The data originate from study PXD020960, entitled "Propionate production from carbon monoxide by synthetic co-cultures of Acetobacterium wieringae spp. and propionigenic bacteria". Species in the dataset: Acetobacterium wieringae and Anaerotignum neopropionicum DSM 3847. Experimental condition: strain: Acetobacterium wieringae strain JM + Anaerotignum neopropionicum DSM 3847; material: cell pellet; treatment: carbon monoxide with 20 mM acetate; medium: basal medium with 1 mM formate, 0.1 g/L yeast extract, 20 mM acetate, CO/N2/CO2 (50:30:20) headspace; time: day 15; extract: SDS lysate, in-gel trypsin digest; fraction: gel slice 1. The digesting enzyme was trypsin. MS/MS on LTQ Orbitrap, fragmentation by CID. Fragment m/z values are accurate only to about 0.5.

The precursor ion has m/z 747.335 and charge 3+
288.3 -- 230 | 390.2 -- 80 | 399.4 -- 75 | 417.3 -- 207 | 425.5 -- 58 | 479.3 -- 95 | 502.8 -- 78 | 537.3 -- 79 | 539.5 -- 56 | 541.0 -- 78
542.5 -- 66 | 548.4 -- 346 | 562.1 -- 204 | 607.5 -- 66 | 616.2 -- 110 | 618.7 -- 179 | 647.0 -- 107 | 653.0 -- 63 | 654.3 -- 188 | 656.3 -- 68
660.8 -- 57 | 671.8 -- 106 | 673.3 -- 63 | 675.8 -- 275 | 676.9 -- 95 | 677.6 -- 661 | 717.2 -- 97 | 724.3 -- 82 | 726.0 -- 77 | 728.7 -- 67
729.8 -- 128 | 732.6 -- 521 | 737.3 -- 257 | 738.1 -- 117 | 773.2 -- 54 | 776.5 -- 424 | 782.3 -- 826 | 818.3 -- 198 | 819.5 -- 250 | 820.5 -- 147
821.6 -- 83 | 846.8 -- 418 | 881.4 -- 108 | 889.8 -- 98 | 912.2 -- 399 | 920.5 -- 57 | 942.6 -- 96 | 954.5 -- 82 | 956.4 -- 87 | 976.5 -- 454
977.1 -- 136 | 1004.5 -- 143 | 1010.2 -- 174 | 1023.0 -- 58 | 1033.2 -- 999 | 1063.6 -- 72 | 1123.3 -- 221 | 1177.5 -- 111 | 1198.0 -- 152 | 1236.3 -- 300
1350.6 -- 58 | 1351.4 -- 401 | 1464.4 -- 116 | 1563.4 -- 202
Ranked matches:
- C(cam)DM(ox)VDDEELLDLVEMEIR, 0.99
Molecular formula: C91H150N22O37S3 | Theoretical neutral mass: 2238.9694 Da | Matched intensity: 61% | Bonds covered: 11 of 17 | Protein's organism: Anaerotignum neopropionicum | Measured neutral mass: 2238.983 Da | Residues whose order the peaks leave open: C1-E7
Interpreted peaks:
288.3 -- 230 "y2" | 390.2 -- 80 "n/a" | 399.4 -- 75 "y3-H2O" | 417.3 -- 207 "y3" | 425.5 -- 58 "n/a" | 479.3 -- 95 "n/a" | 502.8 -- 78 "y8++" | 537.3 -- 79 "n/a" | 539.5 -- 56 "n/a" | 541.0 -- 78 "n/a"
542.5 -- 66 "n/a" | 548.4 -- 346 "y4" | 562.1 -- 204 "b9++" | 607.5 -- 66 "n/a" | 616.2 -- 110 "y10++" | 618.7 -- 179 "b10++" | 647.0 -- 107 "n/a" | 653.0 -- 63 "n/a" | 654.3 -- 188 "n/a" | 656.3 -- 68 "n/a"
660.8 -- 57 "n/a" | 671.8 -- 106 "n/a" | 673.3 -- 63 "n/a" | 675.8 -- 275 "n/a" | 676.9 -- 95 "n/a" | 677.6 -- 661 "y5" | 717.2 -- 97 "n/a" | 724.3 -- 82 "n/a" | 726.0 -- 77 "n/a" | 728.7 -- 67 "n/a"
729.8 -- 128 "n/a" | 732.6 -- 521 "b12++" | 737.3 -- 257 "n/a" | 738.1 -- 117 "n/a" | 773.2 -- 54 "b13-H2O++" | 776.5 -- 424 "y6" | 782.3 -- 826 "b13++" | 818.3 -- 198 "n/a" | 819.5 -- 250 "n/a" | 820.5 -- 147 "n/a"
821.6 -- 83 "n/a" | 846.8 -- 418 "b14++" | 881.4 -- 108 "b7" | 889.8 -- 98 "n/a" | 912.2 -- 399 "b15++" | 920.5 -- 57 "n/a" | 942.6 -- 96 "n/a" | 954.5 -- 82 "n/a" | 956.4 -- 87 "n/a" | 976.5 -- 454 "n/a"
977.1 -- 136 "b16++" | 1004.5 -- 143 "y8" | 1010.2 -- 174 "b8" | 1023.0 -- 58 "n/a" | 1033.2 -- 999 "b17++" | 1063.6 -- 72 "n/a" | 1123.3 -- 221 "b9" | 1177.5 -- 111 "n/a" | 1198.0 -- 152 "n/a" | 1236.3 -- 300 "b10"
1350.6 -- 58 "n/a" | 1351.4 -- 401 "b11" | 1464.4 -- 116 "b12" | 1563.4 -- 202 "n/a"